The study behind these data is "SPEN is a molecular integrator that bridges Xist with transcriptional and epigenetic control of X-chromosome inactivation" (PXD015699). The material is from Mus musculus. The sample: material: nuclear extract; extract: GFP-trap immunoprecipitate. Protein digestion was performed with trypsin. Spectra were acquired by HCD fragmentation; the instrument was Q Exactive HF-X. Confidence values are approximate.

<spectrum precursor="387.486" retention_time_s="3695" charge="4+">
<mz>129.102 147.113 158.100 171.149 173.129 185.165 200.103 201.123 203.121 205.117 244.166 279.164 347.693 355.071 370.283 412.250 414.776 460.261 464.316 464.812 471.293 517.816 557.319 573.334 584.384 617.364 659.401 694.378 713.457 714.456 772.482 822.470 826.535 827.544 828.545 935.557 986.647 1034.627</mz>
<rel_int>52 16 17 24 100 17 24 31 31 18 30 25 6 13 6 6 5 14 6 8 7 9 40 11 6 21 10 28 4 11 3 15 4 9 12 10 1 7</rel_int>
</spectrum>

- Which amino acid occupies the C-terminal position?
  R, arginine.

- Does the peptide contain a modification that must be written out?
  None to report.

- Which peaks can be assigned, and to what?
  173.129: a2; 200.103: int(AQ); 201.123: b2; 279.164: y4(2+); 347.693: y5(2+); 517.816: y8(2+); 557.319: y4; 573.334: y9-NH3(2+); 617.364: y10(2+); 694.378: y5; 822.470: y6; 935.557: y7; 1034.627: y8

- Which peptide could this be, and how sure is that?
  LSLAQVLKHPWVR [99%]